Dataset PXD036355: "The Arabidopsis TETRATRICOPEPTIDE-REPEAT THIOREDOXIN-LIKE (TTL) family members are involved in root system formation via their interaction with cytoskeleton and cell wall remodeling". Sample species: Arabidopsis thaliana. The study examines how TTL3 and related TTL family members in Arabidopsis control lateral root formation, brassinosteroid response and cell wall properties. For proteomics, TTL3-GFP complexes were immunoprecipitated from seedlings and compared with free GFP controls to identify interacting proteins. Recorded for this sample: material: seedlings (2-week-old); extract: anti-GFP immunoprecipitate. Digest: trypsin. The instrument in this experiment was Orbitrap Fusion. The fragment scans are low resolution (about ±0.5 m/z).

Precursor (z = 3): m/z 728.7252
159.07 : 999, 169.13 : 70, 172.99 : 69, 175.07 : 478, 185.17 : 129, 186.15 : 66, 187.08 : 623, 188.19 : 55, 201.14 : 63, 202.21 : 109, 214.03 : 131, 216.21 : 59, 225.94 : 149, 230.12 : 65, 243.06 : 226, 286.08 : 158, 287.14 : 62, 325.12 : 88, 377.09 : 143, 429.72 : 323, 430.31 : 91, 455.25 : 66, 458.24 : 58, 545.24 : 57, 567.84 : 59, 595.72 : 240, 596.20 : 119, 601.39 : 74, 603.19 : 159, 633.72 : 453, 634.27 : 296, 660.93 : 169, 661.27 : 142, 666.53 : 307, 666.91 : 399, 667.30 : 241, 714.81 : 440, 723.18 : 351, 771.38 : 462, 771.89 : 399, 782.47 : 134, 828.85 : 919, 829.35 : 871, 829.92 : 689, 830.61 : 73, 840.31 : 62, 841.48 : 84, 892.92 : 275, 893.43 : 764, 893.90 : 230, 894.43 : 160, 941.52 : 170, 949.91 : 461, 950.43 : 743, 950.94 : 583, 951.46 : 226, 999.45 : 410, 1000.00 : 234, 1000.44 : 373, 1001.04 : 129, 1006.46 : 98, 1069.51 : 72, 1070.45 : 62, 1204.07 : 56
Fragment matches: 175.07 -> y1 +R, 377.09 -> y3 +SD, 603.19 -> y5 +PE, 714.81 -> y12^2, 771.38 -> y13^2 +I, 828.85 -> y14^2 +D, 893.43 -> y15^2 +K, 595.72 -> y15^3, 950.43 -> y16^2 +N, 633.72 -> y16^3, 999.45 -> y17^2 +V, 666.91 -> y17^3, 187.08 -> b2 +SV, 286.08 -> b3 +V, 841.48 -> y7-17, 1069.51 -> y9-17, 169.13 -> b2-18, 782.47 -> b14-18^2, 159.07 -> a2, 429.72 -> y7^2 or b8^2, 1070.45 -> y9-17 M+1
Likeliest peptide: SVVNKDITQLVEVRPESDR
Estimated probability: 0.99
Mods: none
Formula: C92H158N28O33
Monoisotopic mass: 2183.1546 Da
Mass error: -0.4 ppm
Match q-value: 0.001
Precursor neutral mass: 2183.154 Da